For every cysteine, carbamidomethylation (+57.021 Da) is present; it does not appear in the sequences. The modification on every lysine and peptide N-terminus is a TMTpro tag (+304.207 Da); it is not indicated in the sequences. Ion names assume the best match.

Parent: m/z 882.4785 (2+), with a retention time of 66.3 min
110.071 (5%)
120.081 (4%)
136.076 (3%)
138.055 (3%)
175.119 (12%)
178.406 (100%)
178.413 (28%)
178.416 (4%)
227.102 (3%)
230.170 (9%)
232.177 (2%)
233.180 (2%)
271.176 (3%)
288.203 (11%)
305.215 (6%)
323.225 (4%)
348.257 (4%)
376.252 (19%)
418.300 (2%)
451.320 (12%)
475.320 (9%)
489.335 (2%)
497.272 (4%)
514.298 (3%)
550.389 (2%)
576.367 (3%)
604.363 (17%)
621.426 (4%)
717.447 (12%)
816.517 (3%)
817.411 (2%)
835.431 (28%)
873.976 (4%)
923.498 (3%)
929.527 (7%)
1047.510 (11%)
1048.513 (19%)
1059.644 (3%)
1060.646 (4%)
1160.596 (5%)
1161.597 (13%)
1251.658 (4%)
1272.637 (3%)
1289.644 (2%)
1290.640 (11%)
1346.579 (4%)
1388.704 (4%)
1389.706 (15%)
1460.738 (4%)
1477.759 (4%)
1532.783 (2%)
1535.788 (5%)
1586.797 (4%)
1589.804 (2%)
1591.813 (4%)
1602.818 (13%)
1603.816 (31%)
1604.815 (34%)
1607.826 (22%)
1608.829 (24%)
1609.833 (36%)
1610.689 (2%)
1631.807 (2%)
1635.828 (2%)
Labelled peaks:
- y1 +R, 175.119
- y2 +L, 288.203
- y4 +PE, 514.298
- y7 +SFS, 835.431
- y9 +PD, 1047.510
- y10 +L, 1160.596
- y11 +E, 1289.644
- y12 +V, 1388.704
- b1 +A, 376.252
- b2 +V, 475.320
- b3 +E, 604.363
- b4 +L, 717.447
- b6 +PD, 929.527
- y2-NH3, 271.176
- y4-NH3, 497.272
- a1, 348.257
- a3, 576.367
- imm F, 120.081
- cleaved tag, 305.215
Top candidate: AVELPDSFSPELR
Match probability: 0.99
Explained intensity: 26%
Backbone bonds with an ion: 8 of 12
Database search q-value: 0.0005
Termini: one end was not made by the enzyme

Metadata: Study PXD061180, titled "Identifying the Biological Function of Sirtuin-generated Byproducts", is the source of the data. organism=Homo sapiens. Experimental condition: strain: HCT116; material: cell lysate; extract: soluble fraction after 48-58 °C heat gradient; multiplexed treatments: water control, O-acetyl-ADP-ribose, ADP-ribose, nicotinamide, NAD, AMP (1 mM each). enzyme=trypsin. Acquired on Orbitrap Fusion Lumos with HCD.